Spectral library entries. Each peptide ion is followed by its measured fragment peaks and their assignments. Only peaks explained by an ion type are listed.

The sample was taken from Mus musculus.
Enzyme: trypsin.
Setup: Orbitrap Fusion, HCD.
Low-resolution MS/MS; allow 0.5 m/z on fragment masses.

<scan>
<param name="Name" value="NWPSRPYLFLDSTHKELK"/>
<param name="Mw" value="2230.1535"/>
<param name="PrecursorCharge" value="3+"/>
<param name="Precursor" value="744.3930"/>
<mz>129.11 130.05 136.11 147.14 159.04 260.21 273.12 283.13 284.12 301.15 389.26 535.94 644.70 654.48 842.55 957.28 966.26 1043.24 1070.54 1161.67 1162.56 1217.65</mz>
<relInt>6 6 4 5 8 6 43 4 5 9 3 3 9 3 6 16 100 4 6 3 2 2</relInt>
<annotation>"y1-H2O+" "y1-NH3+" "imm. Y" "y1+" "imm. W" "y2+" "a2+" "b2-H2O+" "b2-NH3+" "b2+" "y3+" "y9++" "y16+++" "y5+" "y7+" "y8+ or y16-H2O++" "y16++" "b17++" "y9+" "b9+" "b9+ 13C" "y10+"</annotation>
</scan>
Estimated probability: 99%

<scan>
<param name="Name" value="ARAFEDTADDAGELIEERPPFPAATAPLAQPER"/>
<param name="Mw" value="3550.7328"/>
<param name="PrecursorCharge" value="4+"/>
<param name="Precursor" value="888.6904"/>
<mz>175.12 211.10 282.09 401.23 405.85 546.85 575.32 583.29 600.33 611.01 675.44 713.52 732.08 810.48 811.47 860.13 881.58 924.68 982.54 989.27 995.68 1045.77 1092.49 1102.31 1166.27 1220.42 1250.30 1285.99 1349.58 1350.64 1371.86 1462.71</mz>
<relInt>10 8 6 13 36 13 8 6 16 17 26 9 28 100 43 19 17 26 20 66 43 67 14 34 54 9 9 15 27 16 19 9</relInt>
<annotation>"y1+" "b2-NH3+" "b3-NH3+" "y3+" "y7++" "b10++" "b5+" "y5-NH3+" "y5+" "b12++ or y17-H2O+++" "b13++" "y6+" "b14++" "y7+" "y7+ 13C" "y16++" "y8+" "y17++" "y9+" "y18++" "b18++" "y19++" "b10+" "y20++" "b21++" "b12+" "b23++" "b24++" "b13+" "b13+ 13C" "b26++" "b14+"</annotation>
</scan>
Estimated probability: 99%

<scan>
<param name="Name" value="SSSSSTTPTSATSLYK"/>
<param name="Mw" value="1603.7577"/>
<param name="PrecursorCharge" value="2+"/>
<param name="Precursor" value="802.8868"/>
<mz>129.11 147.12 157.03 175.07 244.12 310.18 331.18 349.18 418.17 484.47 510.31 611.30 620.30 682.46 759.56 870.52 949.46 950.63 967.59 968.56 1068.62 1069.63 1169.66 1170.66 1256.65 1257.69 1343.77</mz>
<relInt>11 11 9 18 18 8 11 5 6 9 7 11 8 6 6 6 5 3 100 69 29 18 21 17 13 10 5</relInt>
<annotation>"y1-H2O+" "y1+ or a2+" "b2-H2O+" "b2+" "b3-H2O+" "y2+" "b4-H2O+" "b4+" "b5-H2O+" "y9++" "y4+" "y5+" "b7-H2O+" "y6+" "y15++" "y8+" "y9-H2O+" "y9-H2O+ 13C" "y9+" "y9+ 13C" "y10+" "y10+ 13C" "y11+" "y11+ 13C" "y12+" "y12+ 13C" "y13+"</annotation>
</scan>
Estimated probability: 99%